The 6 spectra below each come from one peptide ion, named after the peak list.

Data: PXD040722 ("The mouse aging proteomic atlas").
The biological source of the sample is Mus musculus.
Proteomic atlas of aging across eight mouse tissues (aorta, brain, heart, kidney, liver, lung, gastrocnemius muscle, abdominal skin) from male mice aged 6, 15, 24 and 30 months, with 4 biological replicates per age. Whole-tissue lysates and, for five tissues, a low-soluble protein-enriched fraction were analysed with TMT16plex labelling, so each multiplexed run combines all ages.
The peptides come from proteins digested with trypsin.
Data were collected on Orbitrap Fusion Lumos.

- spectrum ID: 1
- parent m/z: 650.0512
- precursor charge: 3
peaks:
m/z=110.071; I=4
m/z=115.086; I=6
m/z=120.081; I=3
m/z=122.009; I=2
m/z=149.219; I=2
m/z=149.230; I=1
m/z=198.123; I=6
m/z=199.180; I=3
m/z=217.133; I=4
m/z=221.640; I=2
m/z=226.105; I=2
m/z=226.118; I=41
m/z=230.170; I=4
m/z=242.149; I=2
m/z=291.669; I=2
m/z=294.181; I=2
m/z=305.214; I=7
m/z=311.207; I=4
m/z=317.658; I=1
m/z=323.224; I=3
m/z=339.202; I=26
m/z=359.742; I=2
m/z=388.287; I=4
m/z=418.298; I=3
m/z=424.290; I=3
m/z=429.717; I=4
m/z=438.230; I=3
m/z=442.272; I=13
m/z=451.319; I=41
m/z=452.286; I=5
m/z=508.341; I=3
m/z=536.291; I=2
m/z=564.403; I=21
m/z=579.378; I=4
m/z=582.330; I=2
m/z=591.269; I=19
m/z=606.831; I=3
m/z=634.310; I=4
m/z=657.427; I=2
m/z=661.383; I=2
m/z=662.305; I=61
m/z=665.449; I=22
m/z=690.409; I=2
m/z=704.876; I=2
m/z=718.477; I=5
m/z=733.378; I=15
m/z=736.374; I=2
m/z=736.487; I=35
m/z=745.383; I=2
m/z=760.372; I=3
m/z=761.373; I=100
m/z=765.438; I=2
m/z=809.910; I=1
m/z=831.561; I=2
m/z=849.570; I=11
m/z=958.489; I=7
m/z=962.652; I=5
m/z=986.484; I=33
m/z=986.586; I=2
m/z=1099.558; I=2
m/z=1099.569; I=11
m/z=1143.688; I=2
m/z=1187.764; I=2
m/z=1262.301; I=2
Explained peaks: y1 451.319; y2 564.403; y3 665.449; y4 736.487; y5 849.570; y6 962.652; y8 1187.764; b1 442.272; b1++ 221.640; b2 591.269; b3 662.305; b4 761.373; b5++ 429.717; b6 986.484; b7 1099.569; b8++ 606.831; y4-H2O 718.477; y4-H2O++ 359.742; y5-H2O 831.561; a3 634.310; a4 733.378; a6 958.489; internal-PQ-CO 198.123; internal-PQ 226.118; internal-QL 242.149; internal-PQL 339.202; internal-PQLI 452.286; H immonium 110.071; whole tag 305.214
Sequence: [+304.2071]-HC[+45.9877]AVPQLIATLK[+304.2071]
Probability correct: 90%

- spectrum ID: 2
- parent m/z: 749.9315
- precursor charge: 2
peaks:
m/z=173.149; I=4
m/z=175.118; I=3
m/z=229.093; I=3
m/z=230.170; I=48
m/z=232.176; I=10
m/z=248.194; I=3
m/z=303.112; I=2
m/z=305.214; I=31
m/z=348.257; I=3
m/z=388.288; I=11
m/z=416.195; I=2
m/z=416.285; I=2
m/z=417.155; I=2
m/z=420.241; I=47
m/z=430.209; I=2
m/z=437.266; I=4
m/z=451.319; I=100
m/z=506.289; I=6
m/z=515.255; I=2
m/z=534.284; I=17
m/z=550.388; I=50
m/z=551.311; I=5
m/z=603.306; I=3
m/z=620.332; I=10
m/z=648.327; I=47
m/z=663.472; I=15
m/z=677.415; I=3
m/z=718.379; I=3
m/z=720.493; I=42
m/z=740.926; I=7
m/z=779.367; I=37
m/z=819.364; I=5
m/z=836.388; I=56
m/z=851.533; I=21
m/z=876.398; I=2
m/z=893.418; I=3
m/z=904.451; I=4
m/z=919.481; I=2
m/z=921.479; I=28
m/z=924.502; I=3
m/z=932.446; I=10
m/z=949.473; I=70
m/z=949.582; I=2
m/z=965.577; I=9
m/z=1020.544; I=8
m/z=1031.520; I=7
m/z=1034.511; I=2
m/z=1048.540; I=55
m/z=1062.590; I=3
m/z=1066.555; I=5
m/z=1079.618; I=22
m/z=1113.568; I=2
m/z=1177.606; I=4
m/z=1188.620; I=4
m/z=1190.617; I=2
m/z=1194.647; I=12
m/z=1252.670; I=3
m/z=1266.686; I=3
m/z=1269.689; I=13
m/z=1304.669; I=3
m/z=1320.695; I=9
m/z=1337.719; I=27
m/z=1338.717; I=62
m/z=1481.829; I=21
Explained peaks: y1 451.319; y2 550.388; y3 663.472; y4 720.493; y5 851.533; y6 965.577; y7 1079.618; b1 420.241; b2 534.284; b3 648.327; b4 779.367; b5 836.388; b6 949.473; b7 1048.540; y7-NH3 1062.590; b5-NH3 819.364; b6-NH3 932.446; b7-NH3 1031.520; a2 506.289; a3 620.332; a6 921.479; a7 1020.544; precursor-H2O++ 740.926; internal-NN 229.093; internal-NMG 303.112; internal-NMGL 416.195; internal-NNMG 417.155; whole tag 305.214
Sequence: [TMTpro]-DNNMGLVK[TMTpro]
Probability correct: 99%

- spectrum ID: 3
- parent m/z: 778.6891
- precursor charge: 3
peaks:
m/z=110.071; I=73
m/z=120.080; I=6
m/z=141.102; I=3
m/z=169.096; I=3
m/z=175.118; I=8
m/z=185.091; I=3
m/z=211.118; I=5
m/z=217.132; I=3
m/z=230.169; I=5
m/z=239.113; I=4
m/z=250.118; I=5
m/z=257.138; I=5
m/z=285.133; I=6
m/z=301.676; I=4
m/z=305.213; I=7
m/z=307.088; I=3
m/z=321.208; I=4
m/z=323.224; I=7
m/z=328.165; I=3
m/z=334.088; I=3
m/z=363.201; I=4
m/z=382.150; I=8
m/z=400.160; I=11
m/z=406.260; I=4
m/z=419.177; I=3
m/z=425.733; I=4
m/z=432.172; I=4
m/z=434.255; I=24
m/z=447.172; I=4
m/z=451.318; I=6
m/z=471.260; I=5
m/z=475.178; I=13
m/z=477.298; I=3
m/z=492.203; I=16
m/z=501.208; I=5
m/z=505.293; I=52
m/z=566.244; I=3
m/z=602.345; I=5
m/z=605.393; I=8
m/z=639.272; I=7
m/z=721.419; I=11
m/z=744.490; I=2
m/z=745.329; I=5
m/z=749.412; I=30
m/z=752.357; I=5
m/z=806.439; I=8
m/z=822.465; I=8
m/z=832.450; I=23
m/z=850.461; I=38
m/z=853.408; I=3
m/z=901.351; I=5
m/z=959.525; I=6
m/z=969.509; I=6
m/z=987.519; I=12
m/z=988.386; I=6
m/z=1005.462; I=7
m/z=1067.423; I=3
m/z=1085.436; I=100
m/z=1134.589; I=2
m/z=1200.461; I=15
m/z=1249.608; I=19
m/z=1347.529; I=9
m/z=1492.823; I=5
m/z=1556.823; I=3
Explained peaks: y1 175.118; y4 492.203; y5 639.272; y6 752.357; y7 901.351; y8 988.386; y9 1085.436; y10 1200.461; y11 1347.529; b1 434.255; b2 505.293; b3 602.345; b4 749.412; b5 850.461; b6 987.519; b7 1134.589; b8 1249.608; y2-NH3 307.088; y4-NH3 475.178; y9-H2O 1067.423; b5-H2O 832.450; b6-H2O 969.509; a1 406.260; a2 477.298; a4 721.419; a5 822.465; a6 959.525; internal-AP-CO 141.102; internal-AP 169.096; internal-PS 185.091; internal-TH-CO 211.118; internal-TH 239.113; internal-HF-CO 257.138; internal-HF 285.133; internal-PSC[+45.9877] 334.088; internal-HFD 400.160; internal-PSC[+45.9877]L 447.172; internal-THFD 501.208; internal-PFTHFD 745.329; H immonium 110.071; F immonium 120.080; whole tag 305.213
Sequence: [+304.2071]-EAPFTHFDPSC[+45.9877]LFPAC[+45.9877]R
Probability correct: 90%

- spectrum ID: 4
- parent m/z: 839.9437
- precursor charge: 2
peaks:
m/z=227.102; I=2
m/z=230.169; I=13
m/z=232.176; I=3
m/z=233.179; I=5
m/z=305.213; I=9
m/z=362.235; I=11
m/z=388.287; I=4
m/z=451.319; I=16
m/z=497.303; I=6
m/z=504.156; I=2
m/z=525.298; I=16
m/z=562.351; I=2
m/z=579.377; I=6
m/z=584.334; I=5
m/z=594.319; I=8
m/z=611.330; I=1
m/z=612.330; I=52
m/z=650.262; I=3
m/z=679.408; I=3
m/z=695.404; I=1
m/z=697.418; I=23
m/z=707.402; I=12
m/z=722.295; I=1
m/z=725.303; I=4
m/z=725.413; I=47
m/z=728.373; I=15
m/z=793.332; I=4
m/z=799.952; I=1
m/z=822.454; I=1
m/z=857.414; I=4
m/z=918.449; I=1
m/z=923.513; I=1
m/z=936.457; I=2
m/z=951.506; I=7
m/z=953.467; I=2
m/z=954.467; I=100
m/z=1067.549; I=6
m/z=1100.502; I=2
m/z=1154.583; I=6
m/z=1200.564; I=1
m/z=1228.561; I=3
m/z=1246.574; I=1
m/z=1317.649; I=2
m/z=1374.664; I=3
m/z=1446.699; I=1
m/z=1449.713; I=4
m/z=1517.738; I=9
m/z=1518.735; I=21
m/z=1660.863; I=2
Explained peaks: y1 451.319; y2 579.377; y3 728.373; y4 857.414; y5 954.467; y6 1067.549; y7 1154.583; y8 1317.649; b1 362.235; b2 525.298; b3 612.330; b4 725.413; b6 951.506; b7 1100.502; b8 1228.561; y2-NH3 562.351; y5-H2O 936.457; b3-H2O 594.319; b4-H2O 707.402; a2 497.303; a3 584.334; a4 697.418; a6 923.513; a8 1200.564; internal-PE 227.102; internal-PEC[+45.9877]Q 504.156; whole tag 305.213
Sequence: [+304.2071]-GYSIPEC[+45.9877]QK[+304.2071]
Probability correct: 90%

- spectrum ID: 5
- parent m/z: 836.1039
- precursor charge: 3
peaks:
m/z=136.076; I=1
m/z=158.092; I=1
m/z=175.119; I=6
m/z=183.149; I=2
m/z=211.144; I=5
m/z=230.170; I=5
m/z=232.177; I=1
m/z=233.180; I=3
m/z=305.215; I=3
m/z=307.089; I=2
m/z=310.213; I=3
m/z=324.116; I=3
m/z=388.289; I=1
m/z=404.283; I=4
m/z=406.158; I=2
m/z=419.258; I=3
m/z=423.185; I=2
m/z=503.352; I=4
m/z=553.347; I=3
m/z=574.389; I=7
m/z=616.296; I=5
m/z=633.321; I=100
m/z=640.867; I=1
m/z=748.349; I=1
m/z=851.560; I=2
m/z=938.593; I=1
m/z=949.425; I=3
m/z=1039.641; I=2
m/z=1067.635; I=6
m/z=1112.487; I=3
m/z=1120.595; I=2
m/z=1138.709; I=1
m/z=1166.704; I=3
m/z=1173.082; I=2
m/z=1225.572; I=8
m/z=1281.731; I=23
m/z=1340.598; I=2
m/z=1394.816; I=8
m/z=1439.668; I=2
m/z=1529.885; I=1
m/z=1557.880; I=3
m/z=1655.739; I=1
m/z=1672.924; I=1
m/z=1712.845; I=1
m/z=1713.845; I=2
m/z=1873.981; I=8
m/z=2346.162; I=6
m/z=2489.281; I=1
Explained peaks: y1 175.119; y2 324.116; y3 423.185; y5 633.321; y6 748.349; y8 949.425; y9 1112.487; y10 1225.572; y11 1340.598; y12 1439.668; y14 1655.739; b1 419.258; b2 851.560; b3 938.593; b4 1067.635; b5 1166.704; b6 1281.731; b7 1394.816; b8 1557.880; b11 1873.981; y1-NH3 158.092; y2-NH3 307.089; y3-NH3 406.158; y5-NH3 616.296; a4 1039.641; a5 1138.709; a8 1529.885; internal-PL-CO 183.149; internal-PL 211.144; internal-PLV 310.213; Y immonium 136.076; whole tag 305.215
Sequence: [+304.2071]-NK[+304.2071]SEVDLYNSDPLVC[+45.9877]R
Probability correct: 90%

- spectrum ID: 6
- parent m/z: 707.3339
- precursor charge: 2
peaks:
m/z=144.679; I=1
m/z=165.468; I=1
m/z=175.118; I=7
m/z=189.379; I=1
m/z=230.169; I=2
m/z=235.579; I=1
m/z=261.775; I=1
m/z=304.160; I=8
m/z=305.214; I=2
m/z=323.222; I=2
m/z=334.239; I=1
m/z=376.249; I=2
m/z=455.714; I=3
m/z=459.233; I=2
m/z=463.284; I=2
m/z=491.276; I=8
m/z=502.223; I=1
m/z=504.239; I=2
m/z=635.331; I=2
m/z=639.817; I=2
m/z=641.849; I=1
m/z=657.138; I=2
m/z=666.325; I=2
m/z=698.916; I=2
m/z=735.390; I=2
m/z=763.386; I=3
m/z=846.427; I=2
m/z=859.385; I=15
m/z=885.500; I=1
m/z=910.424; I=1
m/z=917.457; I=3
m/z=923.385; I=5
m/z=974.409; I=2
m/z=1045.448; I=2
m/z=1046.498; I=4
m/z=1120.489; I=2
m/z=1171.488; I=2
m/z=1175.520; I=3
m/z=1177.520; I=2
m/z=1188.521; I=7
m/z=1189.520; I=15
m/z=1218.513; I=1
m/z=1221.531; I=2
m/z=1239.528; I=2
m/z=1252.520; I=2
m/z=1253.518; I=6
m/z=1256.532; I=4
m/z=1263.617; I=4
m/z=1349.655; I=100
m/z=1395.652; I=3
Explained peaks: y1 175.118; y2 304.160; y4 504.239; y8 923.385; b1 376.249; b2 491.276; b4 635.331; b5 763.386; b6 910.424; y8-CH4SO 859.385; y9-CH4SO 974.409; b6-CH4SO 846.427; b7-CH4SO 917.457; b8-CH4SO 1046.498; b9-H2O 1221.531; a2 463.284; a5 735.390; whole tag 305.214
Sequence: [TMTpro]-ADGSQM[Oxidation]AEER
Probability correct: 99%